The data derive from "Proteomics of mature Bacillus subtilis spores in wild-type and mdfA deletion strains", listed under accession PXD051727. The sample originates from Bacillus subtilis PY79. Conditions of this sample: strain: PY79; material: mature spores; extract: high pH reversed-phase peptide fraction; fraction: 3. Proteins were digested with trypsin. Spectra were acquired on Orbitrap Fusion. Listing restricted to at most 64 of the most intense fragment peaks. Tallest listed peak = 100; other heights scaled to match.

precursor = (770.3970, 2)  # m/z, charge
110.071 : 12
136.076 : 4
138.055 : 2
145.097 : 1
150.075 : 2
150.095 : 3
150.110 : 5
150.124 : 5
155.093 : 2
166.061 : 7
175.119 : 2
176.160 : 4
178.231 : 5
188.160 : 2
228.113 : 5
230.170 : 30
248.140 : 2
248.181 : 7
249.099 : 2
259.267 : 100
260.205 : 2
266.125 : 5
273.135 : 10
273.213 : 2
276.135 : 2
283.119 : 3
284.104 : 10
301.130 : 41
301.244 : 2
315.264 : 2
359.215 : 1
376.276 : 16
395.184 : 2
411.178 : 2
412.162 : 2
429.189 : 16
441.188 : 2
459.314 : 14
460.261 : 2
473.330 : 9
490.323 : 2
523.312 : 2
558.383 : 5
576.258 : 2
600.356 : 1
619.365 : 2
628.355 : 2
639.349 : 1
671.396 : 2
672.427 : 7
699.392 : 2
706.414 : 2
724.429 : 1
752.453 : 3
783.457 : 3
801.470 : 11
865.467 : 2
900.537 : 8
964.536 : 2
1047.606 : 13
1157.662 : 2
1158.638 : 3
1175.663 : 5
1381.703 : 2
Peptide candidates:
1. YHQFVENVM(ox)K(tmt) (99%)
PTMs: oxidation on M9 and a TMT 6/10/11-plex tag on K10; Mass error: +2.6 ppm; Share of listed intensity explained: 48%; Precursor neutral mass: 1538.779 Da; Order not shown by the fragments: Y1-H2, E6-V8
Fragment matches:
110.071 : 12 imm. H
136.076 : 4 imm. Y
138.055 : 2 unassigned
145.097 : 1 unassigned
150.075 : 2 unassigned
150.095 : 3 unassigned
150.110 : 5 unassigned
150.124 : 5 unassigned
155.093 : 2 unassigned
166.061 : 7 unassigned
175.119 : 2 unassigned
176.160 : 4 unassigned
178.231 : 5 unassigned
188.160 : 2 unassigned
228.113 : 5 unassigned
230.170 : 30 whole tag
248.140 : 2 unassigned
248.181 : 7 unassigned
249.099 : 2 unassigned
259.267 : 100 unassigned
260.205 : 2 unassigned
266.125 : 5 unassigned
273.135 : 10 a2
273.213 : 2 unassigned
276.135 : 2 unassigned
283.119 : 3 b2-H2O
284.104 : 10 unassigned
301.130 : 41 b2
301.244 : 2 unassigned
315.264 : 2 unassigned
359.215 : 1 unassigned
376.276 : 16 y1
395.184 : 2 unassigned
411.178 : 2 b3-H2O
412.162 : 2 b3-NH3
429.189 : 16 b3
441.188 : 2 unassigned
459.314 : 14 y2-CH4SO
460.261 : 2 unassigned
473.330 : 9 unassigned
490.323 : 2 unassigned
523.312 : 2 y2
558.383 : 5 y3-CH4SO
576.258 : 2 b4
600.356 : 1 unassigned
619.365 : 2 unassigned
628.355 : 2 unassigned
639.349 : 1 unassigned
671.396 : 2 unassigned
672.427 : 7 y4-CH4SO
699.392 : 2 unassigned
706.414 : 2 unassigned
724.429 : 1 unassigned
752.453 : 3 unassigned
783.457 : 3 unassigned
801.470 : 11 y5-CH4SO
865.467 : 2 y5
900.537 : 8 y6-CH4SO
964.536 : 2 y6
1047.606 : 13 y7-CH4SO
1157.662 : 2 unassigned
1158.638 : 3 unassigned
1175.663 : 5 y8-CH4SO
1381.703 : 2 unassigned